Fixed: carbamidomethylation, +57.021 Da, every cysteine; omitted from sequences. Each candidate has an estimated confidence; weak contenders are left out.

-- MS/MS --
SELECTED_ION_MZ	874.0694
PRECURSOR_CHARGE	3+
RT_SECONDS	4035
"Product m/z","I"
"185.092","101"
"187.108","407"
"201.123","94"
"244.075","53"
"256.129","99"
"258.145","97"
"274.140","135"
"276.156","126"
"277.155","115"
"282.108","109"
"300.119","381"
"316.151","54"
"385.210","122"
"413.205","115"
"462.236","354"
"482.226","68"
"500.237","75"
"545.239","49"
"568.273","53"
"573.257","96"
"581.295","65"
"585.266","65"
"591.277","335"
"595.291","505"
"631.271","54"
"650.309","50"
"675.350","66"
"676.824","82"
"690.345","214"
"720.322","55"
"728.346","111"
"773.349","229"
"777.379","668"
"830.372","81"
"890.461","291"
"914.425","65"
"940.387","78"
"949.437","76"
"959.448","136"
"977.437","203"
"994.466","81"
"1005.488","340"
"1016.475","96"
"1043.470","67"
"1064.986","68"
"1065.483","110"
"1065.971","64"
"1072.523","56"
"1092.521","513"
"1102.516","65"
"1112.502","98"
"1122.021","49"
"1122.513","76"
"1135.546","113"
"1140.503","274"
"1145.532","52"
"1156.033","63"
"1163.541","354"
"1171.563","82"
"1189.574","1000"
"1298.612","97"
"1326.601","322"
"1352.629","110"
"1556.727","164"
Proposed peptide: no reliable match

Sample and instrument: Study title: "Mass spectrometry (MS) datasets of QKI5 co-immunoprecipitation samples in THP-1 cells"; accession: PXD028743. Origin (species): Homo sapiens. Proteins were subjected to digestion with trypsin. The instrument in this experiment was Q Exactive; ions were fragmented by HCD.